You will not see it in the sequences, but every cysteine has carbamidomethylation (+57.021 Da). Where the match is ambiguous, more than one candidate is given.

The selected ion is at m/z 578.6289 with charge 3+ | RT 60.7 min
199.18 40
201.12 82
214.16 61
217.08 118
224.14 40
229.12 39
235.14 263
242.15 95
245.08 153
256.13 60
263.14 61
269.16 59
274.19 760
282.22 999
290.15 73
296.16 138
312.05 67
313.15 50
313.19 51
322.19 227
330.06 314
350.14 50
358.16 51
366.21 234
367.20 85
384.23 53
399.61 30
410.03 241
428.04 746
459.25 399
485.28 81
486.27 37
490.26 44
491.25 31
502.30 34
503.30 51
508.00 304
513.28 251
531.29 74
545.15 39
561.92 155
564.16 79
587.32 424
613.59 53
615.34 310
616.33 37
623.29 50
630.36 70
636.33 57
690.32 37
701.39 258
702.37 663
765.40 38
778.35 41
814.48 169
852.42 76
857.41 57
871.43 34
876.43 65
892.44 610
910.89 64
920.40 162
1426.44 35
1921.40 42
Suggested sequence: DELGDNLYIAQLDVR
ID confidence: 99%
Matched intensity: 17% | Bond coverage: 6 of 14 | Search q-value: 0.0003 | Precursor neutral mass: 1732.865 Da | Order not fixed by the main ion series: D1-E2, G4-Y8, A10-Q11, L12-D13, V14-R15
Ions assigned: a2 = 217.08, b2 = 245.08, y2 = 274.19, b3 = 358.16, y4 = 502.30, y6 = 701.39, y7 = 814.48, b8 = 920.40

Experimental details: Digestion was done with trypsin.